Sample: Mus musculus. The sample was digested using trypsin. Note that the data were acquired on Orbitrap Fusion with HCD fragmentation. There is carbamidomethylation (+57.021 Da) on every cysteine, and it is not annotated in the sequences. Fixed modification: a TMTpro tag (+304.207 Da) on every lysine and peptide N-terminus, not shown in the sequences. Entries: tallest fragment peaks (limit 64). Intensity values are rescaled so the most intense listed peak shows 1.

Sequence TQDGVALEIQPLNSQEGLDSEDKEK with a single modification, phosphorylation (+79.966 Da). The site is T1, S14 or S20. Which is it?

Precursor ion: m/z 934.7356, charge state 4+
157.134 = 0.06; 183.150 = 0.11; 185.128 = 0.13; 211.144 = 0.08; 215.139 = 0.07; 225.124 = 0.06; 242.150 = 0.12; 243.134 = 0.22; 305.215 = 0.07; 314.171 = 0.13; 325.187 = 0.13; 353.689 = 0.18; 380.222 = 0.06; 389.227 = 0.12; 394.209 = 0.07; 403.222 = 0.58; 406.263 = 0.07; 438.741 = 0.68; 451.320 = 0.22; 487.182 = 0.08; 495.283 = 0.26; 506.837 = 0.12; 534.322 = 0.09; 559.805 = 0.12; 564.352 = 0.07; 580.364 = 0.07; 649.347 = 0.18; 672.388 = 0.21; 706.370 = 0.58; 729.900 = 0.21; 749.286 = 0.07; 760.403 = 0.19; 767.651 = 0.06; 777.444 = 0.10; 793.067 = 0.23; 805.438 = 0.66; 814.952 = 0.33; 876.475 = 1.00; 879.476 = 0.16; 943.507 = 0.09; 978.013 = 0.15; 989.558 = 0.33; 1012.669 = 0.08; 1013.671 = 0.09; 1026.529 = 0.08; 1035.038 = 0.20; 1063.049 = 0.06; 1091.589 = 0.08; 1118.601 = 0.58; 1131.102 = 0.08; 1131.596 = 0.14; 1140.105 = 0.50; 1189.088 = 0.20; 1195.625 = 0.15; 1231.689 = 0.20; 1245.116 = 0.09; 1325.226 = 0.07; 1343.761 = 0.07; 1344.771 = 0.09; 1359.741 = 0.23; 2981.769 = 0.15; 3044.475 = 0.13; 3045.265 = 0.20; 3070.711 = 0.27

Ion(s) y6^2+ at 672.388, y7^2+ at 729.900 and y9^2+ at 814.952: match for S14, no match for S20. There is a fit between b5 at 805.438, b6 at 876.475 and b8 at 1118.601 and S14, and none between b5 at 805.438, b6 at 876.475 and b8 at 1118.601 and T1. Site = S14; peptide = TQDGVALEIQPLNS[Phospho]QEGLDSEDKEK.

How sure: confident, 99%
Matched peaks:
* 157.13 = int AL-CO
* 183.15 = int PL-CO
* 185.13 = int AL
* 211.14 = int PL
* 215.14 = int LE-CO
* 225.12 = int LE-H2O
* 242.15 = int IQ
* 243.13 = int LE
* 305.22 = tag ion
* 314.17 = int ALE
* 325.19 = int PLN
* 406.26 = b1
* 451.32 = y1
* 506.84 = y3^2+
* 534.32 = b2
* 564.35 = y4^2+
* 580.36 = y2
* 649.35 = b3
* 672.39 = y6^2+
* 706.37 = b4
* 729.90 = y7^2+
* 749.29 = int PLNS[Phospho]QE
* 777.44 = y8-H2O^2+
* 793.07 = y15^3+
* 805.44 = b5
* 814.95 = y9^2+
* 876.48 = b6
* 879.48 = y10^2+
* 943.51 = y11^2+
* 978.01 = y12-H3PO4^2+
* 989.56 = b7
* 1012.67 = y3
* 1013.67 = y3 isotope
* 1035.04 = y13-H3PO4^2+
* 1091.59 = y14-H3PO4^2+
* 1118.60 = b8
* 1140.11 = y15-H3PO4^2+
* 1189.09 = y15^2+
* 1231.69 = b9
* 1343.76 = y6
* 1344.77 = y6 isotope
* 1359.74 = b10